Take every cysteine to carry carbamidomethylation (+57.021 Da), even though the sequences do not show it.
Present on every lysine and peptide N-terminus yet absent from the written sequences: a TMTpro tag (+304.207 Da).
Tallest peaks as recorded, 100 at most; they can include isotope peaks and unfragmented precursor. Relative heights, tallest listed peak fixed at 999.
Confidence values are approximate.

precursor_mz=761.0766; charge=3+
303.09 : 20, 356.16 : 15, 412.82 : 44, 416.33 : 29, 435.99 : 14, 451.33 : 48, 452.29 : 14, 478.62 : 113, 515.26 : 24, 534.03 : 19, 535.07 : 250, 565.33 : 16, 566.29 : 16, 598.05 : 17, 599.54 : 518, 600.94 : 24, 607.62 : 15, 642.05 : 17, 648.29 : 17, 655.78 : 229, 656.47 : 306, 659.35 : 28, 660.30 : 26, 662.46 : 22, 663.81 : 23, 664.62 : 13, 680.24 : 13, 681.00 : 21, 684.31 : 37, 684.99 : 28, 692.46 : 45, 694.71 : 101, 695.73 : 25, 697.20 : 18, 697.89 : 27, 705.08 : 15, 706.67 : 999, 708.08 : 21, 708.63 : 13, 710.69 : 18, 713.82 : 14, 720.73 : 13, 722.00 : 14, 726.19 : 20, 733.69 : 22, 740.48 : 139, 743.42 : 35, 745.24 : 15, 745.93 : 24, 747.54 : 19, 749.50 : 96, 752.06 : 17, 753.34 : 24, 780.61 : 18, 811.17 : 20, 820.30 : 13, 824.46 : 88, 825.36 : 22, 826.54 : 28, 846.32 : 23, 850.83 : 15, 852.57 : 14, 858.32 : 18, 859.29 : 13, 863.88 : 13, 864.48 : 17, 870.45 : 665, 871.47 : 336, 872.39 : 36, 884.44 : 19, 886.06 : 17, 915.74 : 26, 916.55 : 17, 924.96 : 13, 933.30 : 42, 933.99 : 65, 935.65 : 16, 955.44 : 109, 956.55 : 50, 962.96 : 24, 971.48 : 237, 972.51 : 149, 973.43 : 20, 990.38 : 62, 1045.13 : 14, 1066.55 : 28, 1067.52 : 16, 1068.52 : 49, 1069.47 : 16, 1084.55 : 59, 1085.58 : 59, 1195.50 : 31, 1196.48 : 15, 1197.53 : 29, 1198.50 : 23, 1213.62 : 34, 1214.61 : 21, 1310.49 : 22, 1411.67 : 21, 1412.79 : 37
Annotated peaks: 303.09 (y_2); 416.33 (y_3); 515.26 (y_4); 535.07 (b_7²⁺); 599.54 (b_8²⁺); 655.78 (b_9²⁺); 663.81 (y_11²⁺); 706.67 (b_10²⁺); 745.93 (b_11-H2O²⁺); 753.34 (b_4); 824.46 (b_5); 825.36 (b_5+i); 846.32 (y_14²⁺); 870.45 (y_7); 871.47 (y_7+i); 955.44 (b_6); 956.55 (b_6+i); 971.48 (y_8); 972.51 (y_8+i); 1066.55 (y_9-H2O); 1067.52 (y_9-H2O+i); 1068.52 (b_7); 1069.47 (b_7+i); 1084.55 (y_9); 1197.53 (b_8); 1198.50 (b_8+i); 1213.62 (y_10); 1214.61 (y_10+i); 1411.67 (b_10)
Interpretation: STPYAMLELTPEEVIQR 99%
Modified residues: only the fixed ones
Elemental formula: C95[13C]7H166N22[15N]2O32S
Theoretical neutral mass: 2280.1996 Da
Precursor error: +3.7 ppm
Protein: Retinal guanylyl cyclase 1 (Gucy2e, P52785)
Protein's organism: Mus musculus
Observed mass: 2280.208 Da
Stretches of unproven order: S1-P3, P11-E13, Q16-R17

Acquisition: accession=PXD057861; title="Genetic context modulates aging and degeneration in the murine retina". The sample derives from Mus musculus. Sample details: material: retina; mixed conditions: nine mouse strains at 4, 12 and 18 months, both sexes, plus pooled carrier channel. Digested with trypsin. Spectra were recorded on Orbitrap Eclipse using CID fragmentation. Fragments were measured at unit resolution, so match them within 0.5 m/z.